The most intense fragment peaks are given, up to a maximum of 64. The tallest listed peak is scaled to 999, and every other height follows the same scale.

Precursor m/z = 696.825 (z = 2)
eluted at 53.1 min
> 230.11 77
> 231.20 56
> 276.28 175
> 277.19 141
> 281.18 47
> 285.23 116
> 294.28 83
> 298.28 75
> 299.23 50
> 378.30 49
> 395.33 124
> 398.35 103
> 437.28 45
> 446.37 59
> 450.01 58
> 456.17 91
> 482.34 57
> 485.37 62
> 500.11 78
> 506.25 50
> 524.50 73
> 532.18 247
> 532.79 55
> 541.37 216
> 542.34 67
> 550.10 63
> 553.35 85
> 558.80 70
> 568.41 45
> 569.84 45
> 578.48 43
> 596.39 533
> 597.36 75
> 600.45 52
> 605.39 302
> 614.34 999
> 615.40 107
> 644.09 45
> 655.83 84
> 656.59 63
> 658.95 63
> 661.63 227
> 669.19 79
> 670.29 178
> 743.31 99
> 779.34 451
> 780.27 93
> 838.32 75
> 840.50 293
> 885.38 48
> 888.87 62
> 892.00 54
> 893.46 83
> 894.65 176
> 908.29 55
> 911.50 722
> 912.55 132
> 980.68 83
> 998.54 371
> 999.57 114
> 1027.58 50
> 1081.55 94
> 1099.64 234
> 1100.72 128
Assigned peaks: b5 = 614.34; b8 = 911.50; b5-H2O = 596.39; y7 = 779.34; b9 = 998.54; b11-H2O(2+) = 605.39; b7 = 840.50; b10 = 1099.64; y2-H2O = 276.28; b8 isotope = 912.55; b10 isotope = 1100.72; y3 = 395.33; b2 = 285.23; b9 isotope = 999.57; b5 isotope = 615.40; b3 = 398.35; b10-H2O = 1081.55; y7 isotope = 780.27; y5 = 553.35; b8-H2O = 893.46; y2 = 294.28; b4 = 485.37; y4 = 482.34; y3-NH3 = 378.30
Putative peptide: FHLSEPEASTQF, probability 99%
Calculated mass: 1391.6357 Da
Explained intensity: 62%
Backbone bonds with an ion: 8 of 11
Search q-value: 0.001
Measured neutral mass: 1391.635 Da
Peptide ends: one end was not made by the enzyme
Stretches of unproven order: F1-H2, P6-E7, Q11-F12

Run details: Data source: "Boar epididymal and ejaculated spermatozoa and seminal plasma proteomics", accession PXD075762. Origin (species): Sus scrofa domesticus. SDS protein extraction, SDS-PAGE (4-20%) cut into 20 bands, in-gel digestion, C18 zip-tip cleanup; nanoLC (PepMap C18 50 cm, 90 min gradient) on LTQ Orbitrap Velos, positive DDA top-20 CID. The digesting enzyme was trypsin. Setup: LTQ Orbitrap Velos, CID. Expect fragment mass errors of up to 0.5 m/z.